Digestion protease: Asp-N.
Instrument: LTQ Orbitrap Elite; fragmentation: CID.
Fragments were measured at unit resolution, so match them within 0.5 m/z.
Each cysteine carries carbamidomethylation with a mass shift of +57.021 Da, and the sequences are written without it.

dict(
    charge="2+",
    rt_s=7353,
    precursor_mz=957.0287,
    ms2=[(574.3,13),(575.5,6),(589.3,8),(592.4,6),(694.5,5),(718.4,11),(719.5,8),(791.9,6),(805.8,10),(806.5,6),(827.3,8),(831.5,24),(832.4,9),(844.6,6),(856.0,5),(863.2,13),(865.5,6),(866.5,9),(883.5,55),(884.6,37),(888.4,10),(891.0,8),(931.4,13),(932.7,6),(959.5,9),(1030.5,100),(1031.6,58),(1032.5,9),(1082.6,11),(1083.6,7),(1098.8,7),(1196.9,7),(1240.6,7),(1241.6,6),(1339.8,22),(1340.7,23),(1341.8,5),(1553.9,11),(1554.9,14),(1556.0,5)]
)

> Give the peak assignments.
574.3 (y6+), 589.3 (b5+), 718.4 (b6+), 831.5 (b7+), 832.4 (b7+ iso1), 865.5 (y9-H2O+), 866.5 (y9-NH3+), 883.5 (y9+), 884.6 (y9+ iso1), 888.4 (b8+), 959.5 (b9+), 1030.5 (b10+), 1031.6 (b10+ iso1), 1082.6 (y12+), 1083.6 (y12+ iso1), 1240.6 (b12+), 1241.6 (b12+ iso1), 1339.8 (b13+), 1340.7 (b13+ iso1), 1553.9 (b15+)

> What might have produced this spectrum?
DARFVELGAAPLVTLGLGN - 0.99

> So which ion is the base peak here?
It is b10+ at m/z 1030.5: the first 10 residues (DARFVELGAA), charge 1+.

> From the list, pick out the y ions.
y6, y9 and y12.

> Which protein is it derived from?
Sulfite reductase [NADPH] subunit beta (sir1, Q1K9C2), residues 839 to 857.

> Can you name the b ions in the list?
b5, b6, b7, b8, b9, b10, b12, b13 and b15.